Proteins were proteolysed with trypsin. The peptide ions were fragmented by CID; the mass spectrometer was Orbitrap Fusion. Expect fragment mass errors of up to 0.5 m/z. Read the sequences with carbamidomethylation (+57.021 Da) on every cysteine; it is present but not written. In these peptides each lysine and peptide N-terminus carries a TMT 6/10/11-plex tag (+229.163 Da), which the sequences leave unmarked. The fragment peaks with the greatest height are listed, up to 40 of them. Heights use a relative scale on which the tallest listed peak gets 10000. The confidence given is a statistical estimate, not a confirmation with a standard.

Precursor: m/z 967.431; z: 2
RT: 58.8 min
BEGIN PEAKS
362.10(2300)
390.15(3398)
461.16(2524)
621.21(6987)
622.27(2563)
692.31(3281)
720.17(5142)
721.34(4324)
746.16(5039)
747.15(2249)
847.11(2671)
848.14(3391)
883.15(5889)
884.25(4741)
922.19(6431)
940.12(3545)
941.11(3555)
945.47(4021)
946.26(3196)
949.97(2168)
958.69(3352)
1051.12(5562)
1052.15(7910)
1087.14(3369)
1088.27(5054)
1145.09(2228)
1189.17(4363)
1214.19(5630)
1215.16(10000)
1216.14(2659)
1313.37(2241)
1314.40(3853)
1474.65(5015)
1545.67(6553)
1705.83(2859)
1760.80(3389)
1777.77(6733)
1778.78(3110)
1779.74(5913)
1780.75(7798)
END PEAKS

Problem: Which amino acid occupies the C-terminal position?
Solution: Arginine (R).

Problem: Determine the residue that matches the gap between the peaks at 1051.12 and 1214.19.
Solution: The observed gap, 163.07, agrees with the residue mass of tyrosine (Y), 163.06.

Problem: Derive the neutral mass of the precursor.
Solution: A neutral mass of 1932.847 Da follows from (m/z − 1.00728) × 2.

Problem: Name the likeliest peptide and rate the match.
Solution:
* CACVYGFTGPQCER (very strong)

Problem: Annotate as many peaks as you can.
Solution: 362.10 a1 | 390.15 b1 | 461.16 b2 | 621.21 b3 | 622.27 b3 iso1 | 720.17 b4 | 746.16 y6 | 747.15 y6 iso1 | 847.11 y7 | 883.15 b5 | 922.19 b6-18 | 940.12 b6 | 1051.12 y9 | 1087.14 b7 | 1214.19 y10 | 1313.37 y11

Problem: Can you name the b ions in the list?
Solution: b1, b2, b3, b4, b5, b6 and b7.

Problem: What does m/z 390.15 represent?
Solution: m/z 390.15 is due to b1, that is, the first residue (C), charge 1+.

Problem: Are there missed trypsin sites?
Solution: Zero.

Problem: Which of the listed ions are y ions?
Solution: y6, y7, y9, y10 and y11.